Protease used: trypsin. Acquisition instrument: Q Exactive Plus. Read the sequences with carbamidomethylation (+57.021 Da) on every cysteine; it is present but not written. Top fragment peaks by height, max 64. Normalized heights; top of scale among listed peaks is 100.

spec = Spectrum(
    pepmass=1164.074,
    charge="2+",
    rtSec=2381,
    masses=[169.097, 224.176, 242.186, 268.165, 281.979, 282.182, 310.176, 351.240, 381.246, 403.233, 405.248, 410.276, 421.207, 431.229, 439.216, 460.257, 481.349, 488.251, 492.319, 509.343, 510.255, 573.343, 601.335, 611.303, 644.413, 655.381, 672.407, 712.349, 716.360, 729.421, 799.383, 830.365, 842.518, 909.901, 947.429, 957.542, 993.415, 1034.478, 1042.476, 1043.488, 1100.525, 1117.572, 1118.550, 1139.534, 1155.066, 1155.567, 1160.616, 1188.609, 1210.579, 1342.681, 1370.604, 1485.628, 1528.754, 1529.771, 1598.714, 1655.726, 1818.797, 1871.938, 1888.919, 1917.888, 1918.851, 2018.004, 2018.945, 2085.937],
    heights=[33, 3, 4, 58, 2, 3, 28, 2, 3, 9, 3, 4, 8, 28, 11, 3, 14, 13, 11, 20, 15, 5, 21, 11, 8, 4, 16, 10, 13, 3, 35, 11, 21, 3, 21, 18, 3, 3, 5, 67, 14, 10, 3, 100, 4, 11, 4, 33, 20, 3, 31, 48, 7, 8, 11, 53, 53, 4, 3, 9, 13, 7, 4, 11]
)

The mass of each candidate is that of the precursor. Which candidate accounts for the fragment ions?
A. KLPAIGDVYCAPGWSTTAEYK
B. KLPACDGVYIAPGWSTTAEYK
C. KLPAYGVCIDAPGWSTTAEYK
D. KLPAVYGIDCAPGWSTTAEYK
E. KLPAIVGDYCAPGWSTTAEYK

Best fit: D
Matched b and y fragment ions: 22 for A, 20 for B, 23 for C, 30 for D and 22 for E.

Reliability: 99%
Marked peaks:
* 1139.534 = y10
* 1043.488 = y19++
* 268.165 = internal-PAV
* 1818.797 = y16
* 1655.726 = y15
* 1485.628 = y13
* 799.383 = y7
* 169.097 = internal-PA
* 1188.609 = b11
* 1370.604 = y12
* 310.176 = y2
* 431.229 = internal-PAVY
* 842.518 = b8
* 601.335 = internal-PAVYGI
* 1210.579 = y11
* 509.343 = b5
* 957.542 = b9
* 672.407 = b6
* 510.255 = y4
* 481.349 = a5
* 488.251 = internal-PAVYG
* 1598.714 = y14
* 611.303 = y5
* 2085.937 = y19
* 1155.567 = prec-NH3++
* 492.319 = b5-NH3
* 439.216 = y3
* 712.349 = y6
* 1117.572 = b10
* 1917.888 = y17
* 644.413 = a6
* 421.207 = y3-H2O
* 1529.771 = b14 13C
* 1528.754 = b14
* 1042.476 = y9
* 1155.066 = prec-H2O++
* 242.186 = b2
* 410.276 = b4
* 655.381 = b6-NH3
* 1160.616 = a11
* 381.246 = internal-LPAV
* 1888.919 = b18
* 909.901 = y16++
* 282.182 = internal-LPA
* 1342.681 = b13
* 1034.478 = y19-H2O++
* 224.176 = b2-H2O
* 729.421 = b7